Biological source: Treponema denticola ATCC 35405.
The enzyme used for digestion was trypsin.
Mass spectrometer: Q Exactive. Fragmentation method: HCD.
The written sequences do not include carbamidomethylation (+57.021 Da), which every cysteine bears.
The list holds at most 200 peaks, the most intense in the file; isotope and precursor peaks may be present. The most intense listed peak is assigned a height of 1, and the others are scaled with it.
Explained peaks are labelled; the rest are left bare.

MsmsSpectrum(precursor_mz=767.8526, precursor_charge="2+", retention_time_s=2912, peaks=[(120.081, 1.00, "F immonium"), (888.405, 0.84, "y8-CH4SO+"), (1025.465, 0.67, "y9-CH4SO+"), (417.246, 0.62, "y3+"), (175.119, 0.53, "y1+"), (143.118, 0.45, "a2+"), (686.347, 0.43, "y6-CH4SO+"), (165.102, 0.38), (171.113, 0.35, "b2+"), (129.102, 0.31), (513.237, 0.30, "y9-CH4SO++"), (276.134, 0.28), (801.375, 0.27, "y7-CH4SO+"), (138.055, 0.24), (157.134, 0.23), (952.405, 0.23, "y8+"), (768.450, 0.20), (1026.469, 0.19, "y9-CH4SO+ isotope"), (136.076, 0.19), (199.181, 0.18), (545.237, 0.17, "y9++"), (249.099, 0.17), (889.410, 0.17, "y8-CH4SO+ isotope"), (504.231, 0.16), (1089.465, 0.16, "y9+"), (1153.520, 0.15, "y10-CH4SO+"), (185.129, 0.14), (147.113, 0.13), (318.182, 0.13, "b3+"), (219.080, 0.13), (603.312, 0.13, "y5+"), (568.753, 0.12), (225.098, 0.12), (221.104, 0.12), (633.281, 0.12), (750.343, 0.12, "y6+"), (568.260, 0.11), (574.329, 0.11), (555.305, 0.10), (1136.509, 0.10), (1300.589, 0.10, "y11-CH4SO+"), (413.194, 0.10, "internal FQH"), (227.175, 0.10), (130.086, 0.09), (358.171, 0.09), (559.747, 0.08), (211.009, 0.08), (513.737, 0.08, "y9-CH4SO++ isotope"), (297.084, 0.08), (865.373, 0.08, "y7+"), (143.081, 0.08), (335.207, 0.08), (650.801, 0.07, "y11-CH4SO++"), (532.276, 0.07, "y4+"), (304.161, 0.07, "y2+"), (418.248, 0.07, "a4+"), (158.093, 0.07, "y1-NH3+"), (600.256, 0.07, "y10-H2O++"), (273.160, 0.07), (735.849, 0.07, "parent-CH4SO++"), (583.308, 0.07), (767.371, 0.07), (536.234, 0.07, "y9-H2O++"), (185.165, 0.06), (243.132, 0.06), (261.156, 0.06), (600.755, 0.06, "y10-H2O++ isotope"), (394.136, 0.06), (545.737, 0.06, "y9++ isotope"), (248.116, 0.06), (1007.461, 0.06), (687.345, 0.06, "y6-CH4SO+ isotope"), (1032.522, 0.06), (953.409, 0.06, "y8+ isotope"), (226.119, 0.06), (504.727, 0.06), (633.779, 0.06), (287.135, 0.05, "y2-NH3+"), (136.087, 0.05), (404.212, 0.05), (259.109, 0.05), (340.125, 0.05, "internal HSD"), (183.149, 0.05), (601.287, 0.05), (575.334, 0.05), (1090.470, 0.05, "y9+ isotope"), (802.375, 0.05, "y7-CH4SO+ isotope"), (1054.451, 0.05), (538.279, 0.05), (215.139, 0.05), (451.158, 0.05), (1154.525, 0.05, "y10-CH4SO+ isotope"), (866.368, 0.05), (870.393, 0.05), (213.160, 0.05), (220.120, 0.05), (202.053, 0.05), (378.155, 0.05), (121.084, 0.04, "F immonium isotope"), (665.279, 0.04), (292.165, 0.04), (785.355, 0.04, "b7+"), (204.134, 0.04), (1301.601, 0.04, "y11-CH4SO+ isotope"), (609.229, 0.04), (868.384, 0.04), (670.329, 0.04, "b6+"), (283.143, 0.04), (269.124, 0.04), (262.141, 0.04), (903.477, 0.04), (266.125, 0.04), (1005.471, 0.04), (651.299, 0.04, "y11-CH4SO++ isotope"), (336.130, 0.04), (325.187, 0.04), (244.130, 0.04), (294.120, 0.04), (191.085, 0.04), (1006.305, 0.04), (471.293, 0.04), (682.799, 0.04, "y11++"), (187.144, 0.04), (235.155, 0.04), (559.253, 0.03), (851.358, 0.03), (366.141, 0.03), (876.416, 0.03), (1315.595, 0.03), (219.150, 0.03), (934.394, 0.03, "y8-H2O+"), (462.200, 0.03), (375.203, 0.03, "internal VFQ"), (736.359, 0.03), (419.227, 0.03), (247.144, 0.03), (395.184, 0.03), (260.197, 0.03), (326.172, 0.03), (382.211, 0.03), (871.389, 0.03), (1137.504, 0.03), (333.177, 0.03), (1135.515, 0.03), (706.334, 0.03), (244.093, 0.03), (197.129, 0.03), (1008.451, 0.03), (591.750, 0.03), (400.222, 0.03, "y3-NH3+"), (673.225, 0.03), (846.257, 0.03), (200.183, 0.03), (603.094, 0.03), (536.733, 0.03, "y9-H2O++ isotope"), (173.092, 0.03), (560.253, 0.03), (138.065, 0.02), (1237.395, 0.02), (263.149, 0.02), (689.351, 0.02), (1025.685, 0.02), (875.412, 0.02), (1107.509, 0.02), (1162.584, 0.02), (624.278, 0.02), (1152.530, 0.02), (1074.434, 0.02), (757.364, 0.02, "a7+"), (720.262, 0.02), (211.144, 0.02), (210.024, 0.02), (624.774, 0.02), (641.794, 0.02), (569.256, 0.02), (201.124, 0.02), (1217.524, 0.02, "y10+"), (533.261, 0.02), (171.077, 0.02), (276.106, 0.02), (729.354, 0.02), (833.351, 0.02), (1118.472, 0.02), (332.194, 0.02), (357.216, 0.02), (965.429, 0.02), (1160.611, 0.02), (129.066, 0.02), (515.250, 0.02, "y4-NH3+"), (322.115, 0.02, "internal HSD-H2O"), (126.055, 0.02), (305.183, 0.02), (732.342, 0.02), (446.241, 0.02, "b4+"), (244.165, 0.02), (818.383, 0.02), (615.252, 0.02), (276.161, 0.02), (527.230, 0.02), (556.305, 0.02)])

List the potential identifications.
1) AVFQHSDM[+15.9949]ADLER, high, 99%

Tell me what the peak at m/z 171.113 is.
m/z 171.113 = b2+; the first 2 residues (AV), charge 1+.